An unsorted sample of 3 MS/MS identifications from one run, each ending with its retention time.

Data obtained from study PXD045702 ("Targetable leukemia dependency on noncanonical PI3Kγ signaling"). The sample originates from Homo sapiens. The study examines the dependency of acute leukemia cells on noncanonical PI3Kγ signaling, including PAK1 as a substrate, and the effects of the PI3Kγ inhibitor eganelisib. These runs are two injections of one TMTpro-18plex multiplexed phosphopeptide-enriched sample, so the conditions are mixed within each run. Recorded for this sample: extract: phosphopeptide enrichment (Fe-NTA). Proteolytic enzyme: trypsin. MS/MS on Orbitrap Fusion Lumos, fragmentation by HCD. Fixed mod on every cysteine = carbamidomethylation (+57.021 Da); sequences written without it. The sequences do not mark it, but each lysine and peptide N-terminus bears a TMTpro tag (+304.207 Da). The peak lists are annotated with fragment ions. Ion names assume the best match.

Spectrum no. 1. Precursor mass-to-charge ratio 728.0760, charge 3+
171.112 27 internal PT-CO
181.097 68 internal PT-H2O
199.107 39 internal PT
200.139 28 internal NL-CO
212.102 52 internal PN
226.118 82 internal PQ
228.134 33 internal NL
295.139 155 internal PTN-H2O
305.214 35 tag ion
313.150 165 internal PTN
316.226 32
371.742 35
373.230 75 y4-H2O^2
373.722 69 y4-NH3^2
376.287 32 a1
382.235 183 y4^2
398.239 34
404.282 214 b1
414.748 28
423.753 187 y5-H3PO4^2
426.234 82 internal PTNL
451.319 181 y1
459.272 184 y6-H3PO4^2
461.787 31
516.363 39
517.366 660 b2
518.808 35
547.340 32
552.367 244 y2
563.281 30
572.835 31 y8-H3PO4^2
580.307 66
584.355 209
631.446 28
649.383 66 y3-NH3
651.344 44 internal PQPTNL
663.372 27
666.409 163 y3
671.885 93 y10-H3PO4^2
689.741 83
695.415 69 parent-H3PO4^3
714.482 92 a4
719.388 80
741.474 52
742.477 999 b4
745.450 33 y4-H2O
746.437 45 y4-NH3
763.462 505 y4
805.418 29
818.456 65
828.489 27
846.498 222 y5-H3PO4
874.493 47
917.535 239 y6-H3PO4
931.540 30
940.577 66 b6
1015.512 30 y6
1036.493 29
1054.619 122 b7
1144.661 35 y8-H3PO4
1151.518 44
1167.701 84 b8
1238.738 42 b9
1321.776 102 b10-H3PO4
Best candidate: VLPQPTNLAT[+79.9663]PNTK
P(correct): 99%
Eluted at 71.0 min

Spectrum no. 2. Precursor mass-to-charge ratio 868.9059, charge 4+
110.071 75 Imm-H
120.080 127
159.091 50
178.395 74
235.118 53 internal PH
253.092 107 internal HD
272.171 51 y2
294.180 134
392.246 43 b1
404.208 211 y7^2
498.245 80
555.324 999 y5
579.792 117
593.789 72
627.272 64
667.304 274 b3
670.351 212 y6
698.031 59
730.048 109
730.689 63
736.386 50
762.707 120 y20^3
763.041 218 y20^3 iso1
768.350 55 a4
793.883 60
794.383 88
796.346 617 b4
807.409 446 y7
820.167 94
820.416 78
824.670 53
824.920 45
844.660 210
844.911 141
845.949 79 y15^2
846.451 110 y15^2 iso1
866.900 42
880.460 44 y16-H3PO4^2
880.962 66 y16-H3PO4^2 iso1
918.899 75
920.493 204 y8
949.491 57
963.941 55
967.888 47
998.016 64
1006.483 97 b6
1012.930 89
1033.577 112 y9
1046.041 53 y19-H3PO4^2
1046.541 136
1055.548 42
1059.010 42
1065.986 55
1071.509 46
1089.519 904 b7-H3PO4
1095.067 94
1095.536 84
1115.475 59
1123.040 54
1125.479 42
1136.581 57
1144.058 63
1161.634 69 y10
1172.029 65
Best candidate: SCDEPLT[+79.9663]PPPHS[+79.9663]PTSMLQLIHDPVSPR
P(correct): 95%
Eluted at 108.1 min

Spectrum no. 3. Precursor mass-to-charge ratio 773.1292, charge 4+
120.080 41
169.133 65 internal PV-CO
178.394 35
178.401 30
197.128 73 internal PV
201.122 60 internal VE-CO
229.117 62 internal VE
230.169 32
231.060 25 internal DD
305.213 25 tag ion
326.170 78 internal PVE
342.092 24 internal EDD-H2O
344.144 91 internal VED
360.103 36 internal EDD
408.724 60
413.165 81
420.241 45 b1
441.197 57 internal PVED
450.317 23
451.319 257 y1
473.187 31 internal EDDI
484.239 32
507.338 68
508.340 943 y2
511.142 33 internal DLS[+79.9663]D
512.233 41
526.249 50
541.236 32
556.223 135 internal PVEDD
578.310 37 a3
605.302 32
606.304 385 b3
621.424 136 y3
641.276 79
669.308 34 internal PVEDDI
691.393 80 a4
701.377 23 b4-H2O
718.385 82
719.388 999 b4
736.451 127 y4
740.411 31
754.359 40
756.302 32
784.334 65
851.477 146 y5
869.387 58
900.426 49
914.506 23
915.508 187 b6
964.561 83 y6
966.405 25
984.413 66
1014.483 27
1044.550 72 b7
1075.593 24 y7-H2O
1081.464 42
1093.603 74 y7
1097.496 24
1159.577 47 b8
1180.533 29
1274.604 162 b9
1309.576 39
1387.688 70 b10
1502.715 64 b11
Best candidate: DGELPVEDDIDLS[+79.9663]DVELDDLGK
P(correct): 99%
Eluted at 126.6 min